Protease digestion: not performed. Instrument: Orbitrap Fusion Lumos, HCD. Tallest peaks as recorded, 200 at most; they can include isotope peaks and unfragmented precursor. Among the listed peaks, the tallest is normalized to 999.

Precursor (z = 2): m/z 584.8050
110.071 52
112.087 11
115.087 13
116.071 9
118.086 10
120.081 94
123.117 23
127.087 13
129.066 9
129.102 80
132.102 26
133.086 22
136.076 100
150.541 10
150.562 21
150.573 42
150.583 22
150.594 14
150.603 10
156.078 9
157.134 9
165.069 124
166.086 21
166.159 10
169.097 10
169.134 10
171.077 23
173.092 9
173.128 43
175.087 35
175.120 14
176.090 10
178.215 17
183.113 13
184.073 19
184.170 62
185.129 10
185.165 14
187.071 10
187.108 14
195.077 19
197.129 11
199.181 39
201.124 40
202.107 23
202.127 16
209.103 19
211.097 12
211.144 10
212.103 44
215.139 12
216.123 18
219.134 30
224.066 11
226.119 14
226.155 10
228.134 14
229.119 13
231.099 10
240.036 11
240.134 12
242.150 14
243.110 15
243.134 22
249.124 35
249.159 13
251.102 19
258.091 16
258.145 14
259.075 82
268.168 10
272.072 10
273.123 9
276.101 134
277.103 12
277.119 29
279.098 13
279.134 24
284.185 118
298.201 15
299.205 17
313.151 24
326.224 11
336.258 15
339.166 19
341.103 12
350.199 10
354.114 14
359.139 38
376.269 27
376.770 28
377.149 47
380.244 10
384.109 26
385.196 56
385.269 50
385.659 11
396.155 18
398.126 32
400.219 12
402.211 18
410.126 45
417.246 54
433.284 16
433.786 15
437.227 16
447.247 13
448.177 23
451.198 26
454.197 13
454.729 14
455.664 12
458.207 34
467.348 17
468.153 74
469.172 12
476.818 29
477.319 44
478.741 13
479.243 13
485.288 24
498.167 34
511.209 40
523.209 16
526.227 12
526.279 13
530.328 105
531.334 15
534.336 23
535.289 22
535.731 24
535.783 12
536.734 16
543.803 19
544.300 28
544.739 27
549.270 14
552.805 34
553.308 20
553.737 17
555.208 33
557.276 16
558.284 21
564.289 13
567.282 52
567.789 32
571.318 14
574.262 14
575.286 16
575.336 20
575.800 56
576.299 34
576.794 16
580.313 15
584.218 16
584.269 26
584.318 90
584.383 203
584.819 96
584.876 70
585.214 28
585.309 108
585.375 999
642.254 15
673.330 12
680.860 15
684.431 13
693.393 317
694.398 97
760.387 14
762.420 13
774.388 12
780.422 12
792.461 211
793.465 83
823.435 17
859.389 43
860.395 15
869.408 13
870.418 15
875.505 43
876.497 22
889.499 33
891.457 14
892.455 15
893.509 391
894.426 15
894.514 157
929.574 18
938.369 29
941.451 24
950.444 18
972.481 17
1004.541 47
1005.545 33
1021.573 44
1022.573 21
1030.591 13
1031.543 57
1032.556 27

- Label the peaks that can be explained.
  y1 +I 132.102; y3 +RE 417.246; y4 +L 530.328; y5 +Y 693.393; y6 +V 792.461; y7 +T 893.509; y8 +Q 1021.573; b2 +M(ox)Q 276.101; b3 +T 377.149; y2-18 243.134; y3-17 400.219; y7-18 875.505; y8-17 1004.541; b2-64 212.103; b2-18 258.091; b2-17 259.075; b3-64 313.151; b3-18 359.139; b4-18 458.207; b5-64 575.286; precursor-64^2 552.805; precursor-18^2 575.800; int(TV-28) 173.128; int(TV-18) 183.113; int(TV) 201.124; Imm-R-17 112.087; Imm-Y 136.076; b2 iso1 277.103; y4 iso1 531.334; precursor-64^2 iso1 553.308; precursor-18^2 iso1 576.299; y5 iso1 694.398; y6 iso1 793.465; y7 iso1 894.514; y8-17 iso1 1005.545; y8 iso1 1022.573

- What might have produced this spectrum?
  M(ox)QTVYLREI (confidence 99%)

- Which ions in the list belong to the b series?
  b2 and b3.

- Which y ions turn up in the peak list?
  y1, y3, y4, y5, y6, y7 and y8.

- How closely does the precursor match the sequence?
  The calculated m/z is 584.8052, so the error is -0.3 ppm.